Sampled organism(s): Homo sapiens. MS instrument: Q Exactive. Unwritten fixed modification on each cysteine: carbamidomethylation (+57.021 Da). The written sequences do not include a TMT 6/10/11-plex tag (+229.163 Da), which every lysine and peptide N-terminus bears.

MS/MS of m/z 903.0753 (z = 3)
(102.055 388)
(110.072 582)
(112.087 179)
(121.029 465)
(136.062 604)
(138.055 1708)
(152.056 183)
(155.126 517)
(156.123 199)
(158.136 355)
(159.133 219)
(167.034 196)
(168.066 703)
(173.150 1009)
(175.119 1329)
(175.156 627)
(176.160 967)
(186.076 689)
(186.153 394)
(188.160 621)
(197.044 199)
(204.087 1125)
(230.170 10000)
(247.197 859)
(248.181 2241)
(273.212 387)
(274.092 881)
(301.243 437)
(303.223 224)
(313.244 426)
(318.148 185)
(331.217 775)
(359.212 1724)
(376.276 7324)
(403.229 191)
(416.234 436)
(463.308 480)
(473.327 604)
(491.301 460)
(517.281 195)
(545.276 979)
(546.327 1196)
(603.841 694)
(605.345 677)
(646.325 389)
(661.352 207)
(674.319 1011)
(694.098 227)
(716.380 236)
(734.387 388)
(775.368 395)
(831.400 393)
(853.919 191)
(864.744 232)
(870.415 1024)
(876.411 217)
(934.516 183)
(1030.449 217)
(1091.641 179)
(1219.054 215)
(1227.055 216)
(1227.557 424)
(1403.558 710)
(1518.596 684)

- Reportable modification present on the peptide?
  Yes, this peptide carries phosphorylation on S8.

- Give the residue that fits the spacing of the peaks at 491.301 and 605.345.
  Here the gap is 114.044, a match for asparagine (N) with its residue mass of 114.043.

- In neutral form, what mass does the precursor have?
  M = (m/z − 1.00728) × 3 = 2706.204 Da.

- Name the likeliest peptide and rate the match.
  EGEETEGS[+79.9663]EEDDKENDK - 0.90; alternatively EGEET[+79.9663]EGSEEDDKENDK - 0.10

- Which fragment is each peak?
  imm. E (102.055), whole tag (230.170), a1 (331.217), b1 (359.212), y1 (376.276), b2 (416.234), y2 (491.301), a3 (517.281), b3 (545.276), y5++ (546.327), y6++ (603.841), y3 (605.345), a4 (646.325), y7++ (661.352), b4 (674.319), y4-H2O (716.380), y4 (734.387), b5 (775.368), precursor-H3PO4+++ (870.415), b8-H3PO4 (1030.449), y5 (1091.641), b11-H3PO4 (1403.558), b12-H3PO4 (1518.596)